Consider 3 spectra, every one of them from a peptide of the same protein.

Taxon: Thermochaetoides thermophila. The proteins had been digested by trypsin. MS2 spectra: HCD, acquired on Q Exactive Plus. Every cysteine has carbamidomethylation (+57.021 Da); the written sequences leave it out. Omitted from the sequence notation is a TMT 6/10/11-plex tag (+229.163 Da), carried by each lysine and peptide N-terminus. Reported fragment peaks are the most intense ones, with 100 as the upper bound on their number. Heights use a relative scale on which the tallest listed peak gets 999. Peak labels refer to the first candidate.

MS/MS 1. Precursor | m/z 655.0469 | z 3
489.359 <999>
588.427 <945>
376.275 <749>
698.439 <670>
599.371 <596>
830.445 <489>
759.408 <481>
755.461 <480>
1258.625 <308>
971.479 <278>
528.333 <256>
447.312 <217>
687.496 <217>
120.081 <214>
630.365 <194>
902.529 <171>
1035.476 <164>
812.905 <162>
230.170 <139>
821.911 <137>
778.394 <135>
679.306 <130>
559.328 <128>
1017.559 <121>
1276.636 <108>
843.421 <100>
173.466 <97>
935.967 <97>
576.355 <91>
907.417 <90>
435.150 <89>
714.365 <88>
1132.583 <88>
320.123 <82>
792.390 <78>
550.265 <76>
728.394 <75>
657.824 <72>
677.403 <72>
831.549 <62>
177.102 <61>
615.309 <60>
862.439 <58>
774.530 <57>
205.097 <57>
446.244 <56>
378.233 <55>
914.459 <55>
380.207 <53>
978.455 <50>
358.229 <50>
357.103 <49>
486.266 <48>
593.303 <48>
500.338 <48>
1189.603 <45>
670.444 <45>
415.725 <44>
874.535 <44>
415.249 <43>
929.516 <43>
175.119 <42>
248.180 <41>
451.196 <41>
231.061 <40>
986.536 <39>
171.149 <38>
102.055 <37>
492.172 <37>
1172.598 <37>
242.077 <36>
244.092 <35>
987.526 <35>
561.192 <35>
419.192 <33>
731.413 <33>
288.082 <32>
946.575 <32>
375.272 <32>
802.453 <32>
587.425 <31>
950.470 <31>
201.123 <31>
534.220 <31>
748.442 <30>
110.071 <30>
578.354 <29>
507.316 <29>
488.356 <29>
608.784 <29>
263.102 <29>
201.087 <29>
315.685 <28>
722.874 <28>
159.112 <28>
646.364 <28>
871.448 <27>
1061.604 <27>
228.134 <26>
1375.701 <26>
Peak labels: 376.275 is y1 | 489.359 is y2 | 588.427 is y3 | 687.496 is y4 | 774.530 is y5 | 831.549 is y6 | 946.575 is y7 | 1061.604 is y8 | 358.229 is b1 | 415.249 is b2 | 528.333 is b3 | 599.371 is b4 | 698.439 is b5 | 755.461 is b6 | 902.529 is b7 | 1017.559 is b8 | 1132.583 is b9 | 1189.603 is b10 | 1276.636 is b11 | 1375.701 is b12 | 1258.625 is b11-H2O | 500.338 is a3 | 670.444 is a5 | 874.535 is a7 | 177.102 is internal-GF-CO | 205.097 is internal-GF | 228.134 is internal-AVG | 231.061 is internal-DD | 263.102 is internal-FD | 288.082 is internal-DDG | 320.123 is internal-GFD | 419.192 is internal-VGFD | 435.150 is internal-GFDD | 120.081 is F immonium | 230.170 is intact tag
Ranking: {"QGIAVGFDDGSVVIK": "confident"}

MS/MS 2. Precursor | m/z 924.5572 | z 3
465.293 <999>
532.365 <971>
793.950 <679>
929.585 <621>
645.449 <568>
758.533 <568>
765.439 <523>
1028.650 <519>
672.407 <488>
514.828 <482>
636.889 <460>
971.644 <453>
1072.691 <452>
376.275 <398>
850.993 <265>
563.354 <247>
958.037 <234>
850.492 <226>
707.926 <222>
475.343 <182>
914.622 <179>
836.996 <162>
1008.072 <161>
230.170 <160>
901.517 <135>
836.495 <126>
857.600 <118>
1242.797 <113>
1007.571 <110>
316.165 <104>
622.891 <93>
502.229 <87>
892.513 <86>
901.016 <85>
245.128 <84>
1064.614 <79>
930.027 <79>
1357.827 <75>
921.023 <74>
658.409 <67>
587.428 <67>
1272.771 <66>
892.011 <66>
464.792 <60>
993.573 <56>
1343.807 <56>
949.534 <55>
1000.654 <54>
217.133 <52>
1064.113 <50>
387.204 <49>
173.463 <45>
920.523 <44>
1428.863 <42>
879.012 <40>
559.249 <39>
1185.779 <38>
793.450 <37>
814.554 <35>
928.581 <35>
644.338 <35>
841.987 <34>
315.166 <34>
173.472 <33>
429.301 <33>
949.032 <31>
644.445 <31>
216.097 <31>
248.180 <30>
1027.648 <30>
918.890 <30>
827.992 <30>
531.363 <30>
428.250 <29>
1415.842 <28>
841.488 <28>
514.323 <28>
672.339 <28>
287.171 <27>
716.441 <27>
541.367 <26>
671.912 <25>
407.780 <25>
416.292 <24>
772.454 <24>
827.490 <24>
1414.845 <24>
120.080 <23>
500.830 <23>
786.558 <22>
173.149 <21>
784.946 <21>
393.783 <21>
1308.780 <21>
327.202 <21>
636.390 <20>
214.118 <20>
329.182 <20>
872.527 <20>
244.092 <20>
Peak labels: 376.275 is y1 | 475.343 is y2 | 532.365 is y3 | 645.449 is y4 | 758.533 is y5 | 857.600 is y6 | 429.301 is y6++ | 914.622 is y7 | 971.644 is y8 | 1072.691 is y9 | 1185.779 is y10 | 1242.797 is y11 | 1357.827 is y12 | 1428.863 is y13 | 1064.614 is y20++ | 587.428 is b1 | 644.445 is b2 | 814.554 is b4 | 407.780 is b4++ | 929.585 is b5 | 465.293 is b5++ | 1028.650 is b6 | 514.828 is b6++ | 563.354 is b7++ | 1272.771 is b8 | 636.889 is b8++ | 1343.807 is b9 | 672.407 is b9++ | 1414.845 is b10 | 707.926 is b10++ | 765.439 is b11++ | 793.950 is b12++ | 850.492 is b13++ | 901.016 is b14++ | 958.037 is b16++ | 1007.571 is b17++ | 1064.113 is b18++ | 784.946 is b12-H2O++ | 841.488 is b13-H2O++ | 841.987 is b13-NH3++ | 892.011 is b14-H2O++ | 920.523 is b15-H2O++ | 949.032 is b16-H2O++ | 786.558 is a4 | 1000.654 is a6 | 918.890 is precursor-NH3+++ | 214.118 is internal-GGV | 216.097 is internal-TGG | 217.133 is internal-PF-CO | 244.092 is internal-ADG | 245.128 is internal-PF | 315.166 is internal-TGGV | 316.165 is internal-PFA | 327.202 is internal-GGVL | 329.182 is internal-GLTG | 387.204 is internal-PFAA | 502.229 is internal-PFAAD | 559.249 is internal-PFAADG | 120.080 is F immonium | 230.170 is intact tag | 850.993 is b13++ isotope | 892.513 is b14-H2O++ isotope | 901.517 is b14++ isotope | 921.023 is b15-H2O++ isotope | 949.534 is b16-H2O++ isotope | 1008.072 is b17++ isotope | 1415.842 is b10 isotope
Ranking: {"KGGLDVPFAADGLTGGVLLGVK": "confident"}

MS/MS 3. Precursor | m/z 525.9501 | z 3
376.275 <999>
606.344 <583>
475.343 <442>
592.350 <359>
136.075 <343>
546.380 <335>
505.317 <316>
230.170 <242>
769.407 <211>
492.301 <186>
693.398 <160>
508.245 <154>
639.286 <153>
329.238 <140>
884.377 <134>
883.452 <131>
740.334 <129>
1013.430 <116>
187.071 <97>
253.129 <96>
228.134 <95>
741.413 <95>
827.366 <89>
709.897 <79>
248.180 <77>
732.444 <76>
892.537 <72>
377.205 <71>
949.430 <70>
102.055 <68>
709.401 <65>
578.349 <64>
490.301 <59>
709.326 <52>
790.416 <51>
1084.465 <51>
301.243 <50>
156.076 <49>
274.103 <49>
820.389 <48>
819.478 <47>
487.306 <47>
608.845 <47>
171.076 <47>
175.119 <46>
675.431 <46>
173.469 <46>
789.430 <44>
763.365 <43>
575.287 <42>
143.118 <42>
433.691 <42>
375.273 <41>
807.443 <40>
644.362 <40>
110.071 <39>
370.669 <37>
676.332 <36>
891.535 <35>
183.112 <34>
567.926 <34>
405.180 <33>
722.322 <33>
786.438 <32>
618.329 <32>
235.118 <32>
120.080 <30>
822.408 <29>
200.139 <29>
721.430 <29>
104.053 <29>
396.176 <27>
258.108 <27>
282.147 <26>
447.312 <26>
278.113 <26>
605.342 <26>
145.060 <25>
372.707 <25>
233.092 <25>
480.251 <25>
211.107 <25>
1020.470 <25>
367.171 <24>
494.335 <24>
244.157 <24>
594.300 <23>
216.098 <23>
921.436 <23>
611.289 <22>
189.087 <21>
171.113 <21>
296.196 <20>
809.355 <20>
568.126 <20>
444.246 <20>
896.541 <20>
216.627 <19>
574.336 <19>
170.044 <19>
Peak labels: 376.275 is y1 | 505.317 is y2 | 592.350 is y3 | 693.398 is y4 | 807.443 is y5 | 329.238 is b1 | 492.301 is b2 | 606.344 is b3 | 769.407 is b4 | 883.452 is b5 | 487.306 is y2-H2O | 244.157 is y2-H2O++ | 574.336 is y3-H2O | 789.430 is y5-H2O | 790.416 is y5-NH3 | 301.243 is a1 | 578.349 is a3 | 741.413 is a4 | 171.076 is internal-TS-H2O | 189.087 is internal-TS | 216.098 is internal-NT | 278.113 is internal-YN | 102.055 is E immonium | 136.075 is Y immonium | 230.170 is intact tag
Ranking: {"VYNYNTSEK": "confident"}

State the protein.
Coatomer subunit beta' (CTHT_0037490, G0S7Y9, Chaetomium thermophilum).

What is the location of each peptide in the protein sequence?
VYNYNTSEK (81-89), QGIAVGFDDGSVVIK (283-297), KGGLDVPFAADGLTGGVLLGVK (421-442).

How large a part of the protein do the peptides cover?
In residues: 46 of 833, or 6%.